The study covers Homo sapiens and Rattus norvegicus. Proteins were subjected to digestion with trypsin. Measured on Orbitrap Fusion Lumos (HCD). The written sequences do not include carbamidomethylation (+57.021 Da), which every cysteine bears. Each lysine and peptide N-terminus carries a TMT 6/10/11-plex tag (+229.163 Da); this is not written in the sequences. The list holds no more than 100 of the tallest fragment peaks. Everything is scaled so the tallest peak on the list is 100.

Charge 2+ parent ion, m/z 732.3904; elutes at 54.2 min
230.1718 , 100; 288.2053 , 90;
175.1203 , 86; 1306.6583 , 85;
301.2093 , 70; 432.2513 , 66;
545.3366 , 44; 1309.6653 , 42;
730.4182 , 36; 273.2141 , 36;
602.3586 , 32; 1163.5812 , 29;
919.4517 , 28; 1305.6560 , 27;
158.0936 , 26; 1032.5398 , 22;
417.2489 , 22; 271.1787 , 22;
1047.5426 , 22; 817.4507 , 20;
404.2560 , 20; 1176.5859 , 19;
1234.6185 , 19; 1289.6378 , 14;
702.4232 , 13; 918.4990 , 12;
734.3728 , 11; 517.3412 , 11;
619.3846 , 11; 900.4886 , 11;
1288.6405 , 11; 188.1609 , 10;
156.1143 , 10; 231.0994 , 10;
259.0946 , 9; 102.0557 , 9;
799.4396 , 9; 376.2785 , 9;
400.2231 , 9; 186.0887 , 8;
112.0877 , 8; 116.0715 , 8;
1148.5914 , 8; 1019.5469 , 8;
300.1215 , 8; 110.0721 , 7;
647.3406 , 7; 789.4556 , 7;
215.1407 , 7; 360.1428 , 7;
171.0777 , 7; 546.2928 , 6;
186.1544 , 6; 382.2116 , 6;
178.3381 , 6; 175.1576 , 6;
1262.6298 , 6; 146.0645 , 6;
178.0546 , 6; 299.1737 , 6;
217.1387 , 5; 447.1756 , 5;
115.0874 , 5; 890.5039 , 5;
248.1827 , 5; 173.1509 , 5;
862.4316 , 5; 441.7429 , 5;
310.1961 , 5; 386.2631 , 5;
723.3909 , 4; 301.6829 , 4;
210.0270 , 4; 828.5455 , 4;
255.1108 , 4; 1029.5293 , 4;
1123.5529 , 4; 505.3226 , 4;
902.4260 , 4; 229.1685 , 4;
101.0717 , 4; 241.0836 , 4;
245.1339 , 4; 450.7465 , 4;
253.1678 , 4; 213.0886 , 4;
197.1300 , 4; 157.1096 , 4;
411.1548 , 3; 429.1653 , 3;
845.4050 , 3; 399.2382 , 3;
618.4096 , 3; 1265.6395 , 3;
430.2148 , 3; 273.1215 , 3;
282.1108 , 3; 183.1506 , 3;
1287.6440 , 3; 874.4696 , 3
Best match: AMLGQSTEELR
Reliability: 0.99
Chemical formula: C58[13C]4H107N16[15N]O21S; Calculated monoisotopic mass: 1462.7653 Da; Mass error: +0.7 ppm; Share of listed intensity explained: 72%; Bond coverage: 10 of 10; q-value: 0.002; Protein match: Apolipoprotein E (APOE, P02649); Precursor neutral mass: 1462.766 Da; Cleavage: one end was not made by the enzyme
Peak annotations: 101.0717 [immonium Q], 102.0557 [immonium E], 112.0877 [immonium R-NH3], 157.1096 [y1-H2O], 158.0936 [y1-NH3], 175.1203 [y1], 186.0887 [internal GQ], 213.0886 [internal TE-H2O], 217.1387 [internal ML-CO], 230.1718 [cleaved tag], 231.0994 [internal TE], 241.0836 [internal EE-H2O], 245.1339 [internal ML], 255.1108 [internal GQS-H2O], 259.0946 [internal EE], 271.1787 [y2-NH3], 273.1215 [internal GQS], 273.2141 [a1], 288.2053 [y2], 299.1737 [internal LGQ], 301.2093 [b1], 360.1428 [internal TEE], 399.2382 [y3-H2O], 400.2231 [y3-NH3], 404.2560 [a2], 417.2489 [y3], 430.2148 [internal MLGQ], 432.2513 [b2], 447.1756 [internal STEE], 517.3412 [a3], 545.3366 [b3], 546.2928 [y4], 602.3586 [b4], 647.3406 [y5], 702.4232 [a5], 723.3909 [prec-H2O^2], 730.4182 [b5], 734.3728 [y6], 789.4556 [a6], 799.4396 [b6-H2O], 817.4507 [b6], 845.4050 [y7-NH3], 862.4316 [y7], 890.5039 [a7], 900.4886 [b7-H2O], 902.4260 [y8-NH3], 918.4990 [b7], 919.4517 [y8], 1019.5469 [a8], 1029.5293 [b8-H2O], 1032.5398 [y9], 1047.5426 [b8], 1148.5914 [a9], 1163.5812 [y10], 1176.5859 [b9]